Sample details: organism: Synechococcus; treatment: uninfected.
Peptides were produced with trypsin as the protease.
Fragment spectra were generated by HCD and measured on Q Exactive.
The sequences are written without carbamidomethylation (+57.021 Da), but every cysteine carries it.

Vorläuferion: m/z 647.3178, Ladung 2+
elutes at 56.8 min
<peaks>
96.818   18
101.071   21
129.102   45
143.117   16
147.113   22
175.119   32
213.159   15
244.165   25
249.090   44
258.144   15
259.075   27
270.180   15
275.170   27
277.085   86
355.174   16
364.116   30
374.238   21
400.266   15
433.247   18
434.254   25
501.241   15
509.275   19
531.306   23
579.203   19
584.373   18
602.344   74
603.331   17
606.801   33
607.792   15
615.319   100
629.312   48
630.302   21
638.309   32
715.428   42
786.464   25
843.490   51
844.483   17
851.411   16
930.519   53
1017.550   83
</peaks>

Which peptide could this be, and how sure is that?
M[+15.9949]ESSGAIAMRPK (99%)

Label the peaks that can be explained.
129.102 y1-H2O, 147.113 y1, 244.165 y2, 249.090 a2, 259.075 b2-H2O, 277.085 b2, 364.116 b3, 400.266 y3, 509.275 y10^2, 531.306 y4, 579.203 b6, 602.344 y5, 615.319 prec-CH4SO^2, 638.309 prec-H2O^2, 715.428 y6, 786.464 y7, 843.490 y8, 930.519 y9, 1017.550 y10

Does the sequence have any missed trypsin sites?
There are none.

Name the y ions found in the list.
y1, y2, y3, y4, y5, y6, y7, y8, y9 and y10.